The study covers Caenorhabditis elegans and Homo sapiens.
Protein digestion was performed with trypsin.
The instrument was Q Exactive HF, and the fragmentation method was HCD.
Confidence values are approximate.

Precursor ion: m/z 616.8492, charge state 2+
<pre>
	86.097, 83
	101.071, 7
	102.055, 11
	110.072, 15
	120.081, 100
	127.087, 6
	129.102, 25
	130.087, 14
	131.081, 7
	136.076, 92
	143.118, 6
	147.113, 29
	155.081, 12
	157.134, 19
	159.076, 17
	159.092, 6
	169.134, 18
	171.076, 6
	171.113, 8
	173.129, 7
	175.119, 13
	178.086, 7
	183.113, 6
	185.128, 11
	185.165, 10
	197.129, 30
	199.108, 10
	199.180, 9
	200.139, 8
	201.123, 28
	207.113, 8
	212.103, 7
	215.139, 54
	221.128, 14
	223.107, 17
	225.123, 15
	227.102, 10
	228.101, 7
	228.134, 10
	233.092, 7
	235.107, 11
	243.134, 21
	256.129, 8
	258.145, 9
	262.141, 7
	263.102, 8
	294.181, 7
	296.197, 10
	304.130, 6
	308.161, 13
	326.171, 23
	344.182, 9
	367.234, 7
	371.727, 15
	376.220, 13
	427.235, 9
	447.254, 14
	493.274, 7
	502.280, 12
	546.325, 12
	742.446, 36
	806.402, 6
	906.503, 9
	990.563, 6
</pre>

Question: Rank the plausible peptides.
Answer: {"ELTFPVVATQK": 0.99}

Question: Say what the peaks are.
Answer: 86.097 -> Imm-L/I, 101.071 -> Imm-Q, 102.055 -> a1, 120.081 -> Imm-F, 129.102 -> y1-H2O, 130.087 -> y1-NH3, 143.118 -> internal-VA-CO, 147.113 -> y1, 169.134 -> internal-PV-CO, 171.113 -> internal-VA, 197.129 -> internal-PV, 215.139 -> a2, 225.123 -> b2-H2O, 243.134 -> b2, 258.145 -> y2-NH3, 296.197 -> internal-PVV, 326.171 -> b3-H2O, 344.182 -> b3, 367.234 -> internal-PVVA, 371.727 -> y7^2+, 376.220 -> y3, 447.254 -> y4, 546.325 -> y5, 742.446 -> y7, 990.563 -> y9

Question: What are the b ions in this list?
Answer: b2 and b3.